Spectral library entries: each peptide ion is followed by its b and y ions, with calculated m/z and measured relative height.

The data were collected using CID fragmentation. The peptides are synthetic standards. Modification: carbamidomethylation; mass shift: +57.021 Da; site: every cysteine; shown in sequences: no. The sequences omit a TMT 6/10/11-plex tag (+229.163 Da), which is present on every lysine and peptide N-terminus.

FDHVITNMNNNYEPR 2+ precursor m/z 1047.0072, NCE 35
377.239 | 70 (b1);
401.214 | 10 (y3);
492.266 | 999 (b2);
528.787 | 10 (b7^2+);
564.278 | 30 (y4);
629.324 | 410 (b3);
678.321 | 50 (y5);
683.314 | 10 (y11^2+);
708.351 | 10 (b10^2+);
728.393 | 480 (b4);
765.372 | 10 (b11^2+);
792.363 | 90 (y6);
801.378 | 20 (y13^2+);
841.477 | 390 (b5);
846.904 | 40 (b12^2+);
858.892 | 60 (y14^2+);
906.406 | 130 (y7);
911.425 | 40 (b13^2+);
942.525 | 60 (b6);
959.951 | 80 (b14^2+);
1037.447 | 220 (y8);
1056.568 | 70 (b7);
1151.490 | 210 (y9);
1187.608 | 60 (b8);
1252.537 | 549 (y10);
1301.651 | 40 (b9);
1365.622 | 599 (y11);
1415.694 | 80 (b10);
1464.690 | 240 (y12);
1529.737 | 30 (b11);
1601.749 | 809 (y13);
1692.800 | 30 (b12);
1716.776 | 60 (y14);
1821.843 | 330 (b13);
1918.896 | 30 (b14)

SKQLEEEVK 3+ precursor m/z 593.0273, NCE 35
317.202 | 60 (b1);
337.734 | 100 (b2^2+);
367.218 | 20 (y4^2+);
376.276 | 480 (y1);
401.763 | 390 (b3^2+);
431.740 | 40 (y5^2+);
458.305 | 539 (b4^2+);
475.344 | 440 (y2);
488.282 | 60 (y6^2+);
522.826 | 999 (b5^2+);
552.311 | 310 (y7^2+);
604.387 | 240 (y3);
651.869 | 909 (b7^2+);
701.403 | 410 (b8^2+);
730.940 | 120 (y8^2+);
733.429 | 549 (y4);
802.519 | 130 (b3);
862.472 | 210 (y5);
915.603 | 30 (b4);
975.556 | 60 (y6);
1044.645 | 10 (b5);
1103.615 | 20 (y7);
1173.688 | 20 (b6);
1302.731 | 30 (b7);
1401.799 | 20 (b8)

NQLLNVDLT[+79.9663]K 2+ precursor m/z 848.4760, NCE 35
344.213 | 60 (b1);
376.276 | 579 (y1);
442.738 | 20 (y5^2+);
472.272 | 120 (b2);
557.290 | 60 (y2);
585.356 | 250 (b3);
612.844 | 30 (y8^2+);
670.374 | 260 (y3);
676.873 | 50 (y9^2+);
698.440 | 230 (b4);
785.401 | 430 (y4);
812.483 | 230 (b5);
884.469 | 90 (y5);
911.551 | 240 (b6);
998.512 | 100 (y6);
1026.578 | 999 (b7);
1111.596 | 140 (y7);
1139.662 | 150 (b8);
1224.680 | 90 (y8);
1320.676 | 80 (b9);
1352.739 | 20 (y9)

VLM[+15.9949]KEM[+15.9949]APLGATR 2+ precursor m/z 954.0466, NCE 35
329.239 | 333 (b1);
614.362 | 999 (y6);
685.399 | 333 (y7);
789.931 | 333 (y12^2+);
832.435 | 666 (y8);
1075.659 | 666 (b5);
1293.731 | 666 (b7)